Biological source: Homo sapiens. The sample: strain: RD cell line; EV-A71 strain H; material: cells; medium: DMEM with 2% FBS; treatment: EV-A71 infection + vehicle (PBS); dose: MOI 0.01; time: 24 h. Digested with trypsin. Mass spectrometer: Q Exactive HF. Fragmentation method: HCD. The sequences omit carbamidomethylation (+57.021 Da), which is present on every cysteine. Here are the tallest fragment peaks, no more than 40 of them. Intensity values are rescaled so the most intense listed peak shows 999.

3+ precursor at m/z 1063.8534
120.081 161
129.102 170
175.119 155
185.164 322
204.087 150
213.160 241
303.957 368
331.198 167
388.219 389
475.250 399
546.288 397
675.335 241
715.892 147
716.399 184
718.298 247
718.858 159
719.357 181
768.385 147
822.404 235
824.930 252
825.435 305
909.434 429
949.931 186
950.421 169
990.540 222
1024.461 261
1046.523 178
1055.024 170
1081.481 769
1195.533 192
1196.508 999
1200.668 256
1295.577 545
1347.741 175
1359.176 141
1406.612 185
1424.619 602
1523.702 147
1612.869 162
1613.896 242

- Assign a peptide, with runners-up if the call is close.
  LVSQTGPVHAPIFTMSVEVDGN[Deamidated]SFEASGPSK - near certain

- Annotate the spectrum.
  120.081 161 F immonium
129.102 170 y1-H2O
175.119 155 ?
185.164 322 a2
204.087 150 ?
213.160 241 b2
303.957 368 ?
331.198 167 y3
388.219 389 y4
475.250 399 y5
546.288 397 y6
675.335 241 y7
715.892 147 b14-H2O 2+
716.399 184 b14-H2O 2+ M+1
718.298 247 ?
718.858 159 ?
719.357 181 ?
768.385 147 ?
822.404 235 y8
824.930 252 b16-H2O 2+
825.435 305 b16-H2O 2+ M+1
909.434 429 y9
949.931 186 ?
950.421 169 ?
990.540 222 b10
1024.461 261 y10
1046.523 178 b20-NH3 2+
1055.024 170 ?
1081.481 769 y11
1195.533 192 ?
1196.508 999 y12
1200.668 256 b12
1295.577 545 y13
1347.741 175 b13
1359.176 141 ?
1406.612 185 y14-H2O
1424.619 602 y14
1523.702 147 y15
1612.869 162 ?
1613.896 242 ?

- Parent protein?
  Interleukin enhancer-binding factor 3 (ILF3, Q12906), residues 420 to 450.

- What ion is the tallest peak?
  The peak at m/z 1196.508 is the ion y12, which here means the last 12 residues (DGNSFEASGPSK), charge 1+.

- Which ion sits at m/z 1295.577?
  The ion observed at m/z 1295.577 is y13. It represents the last 13 residues (VDGNSFEASGPSK), charge 1+.

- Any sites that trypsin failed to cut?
  None.